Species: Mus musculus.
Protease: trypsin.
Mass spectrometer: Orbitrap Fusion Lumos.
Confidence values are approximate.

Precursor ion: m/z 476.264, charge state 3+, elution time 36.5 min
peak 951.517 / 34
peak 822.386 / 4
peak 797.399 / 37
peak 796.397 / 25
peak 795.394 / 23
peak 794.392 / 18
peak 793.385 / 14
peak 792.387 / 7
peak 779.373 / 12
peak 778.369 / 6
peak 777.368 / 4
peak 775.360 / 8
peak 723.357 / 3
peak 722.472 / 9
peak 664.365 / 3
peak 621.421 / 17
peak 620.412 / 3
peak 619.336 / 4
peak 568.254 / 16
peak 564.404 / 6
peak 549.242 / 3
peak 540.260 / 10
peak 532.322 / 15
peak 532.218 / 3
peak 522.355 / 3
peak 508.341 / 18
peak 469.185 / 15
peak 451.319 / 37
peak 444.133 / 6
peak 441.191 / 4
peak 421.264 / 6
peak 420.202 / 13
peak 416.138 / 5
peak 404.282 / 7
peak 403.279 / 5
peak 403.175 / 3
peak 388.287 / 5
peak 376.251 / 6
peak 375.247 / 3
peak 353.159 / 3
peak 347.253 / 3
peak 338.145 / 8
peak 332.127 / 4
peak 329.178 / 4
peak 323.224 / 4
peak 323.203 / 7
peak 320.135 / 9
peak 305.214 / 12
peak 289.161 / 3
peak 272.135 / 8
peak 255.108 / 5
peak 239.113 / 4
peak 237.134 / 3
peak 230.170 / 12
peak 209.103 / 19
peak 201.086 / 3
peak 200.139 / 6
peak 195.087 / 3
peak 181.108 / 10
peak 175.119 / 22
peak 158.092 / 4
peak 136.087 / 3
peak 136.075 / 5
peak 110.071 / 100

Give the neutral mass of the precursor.
1425.770 Da, the result of (m/z minus 1.00728) times 3.

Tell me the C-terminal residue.
Lysine, K.

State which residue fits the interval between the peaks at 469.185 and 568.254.
Here the gap is 99.069, a match for valine (V) with its residue mass of 99.068.

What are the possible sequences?
1. HAEMVHTGLK(tmtpro): 99%

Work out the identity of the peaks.
451.319 y1+, 564.404 y2+, 621.421 y3+, 722.472 y4+, 209.103 b2+, 338.145 b3+, 469.185 b4+, 568.254 b5+, 353.159 b6++, 421.264 y5-H2O++, 320.135 b3-H2O+, 181.108 a2+, 441.191 a4+, 540.260 a5+, 332.127 int(AEM), 110.071 imm(H), 305.214 tag ion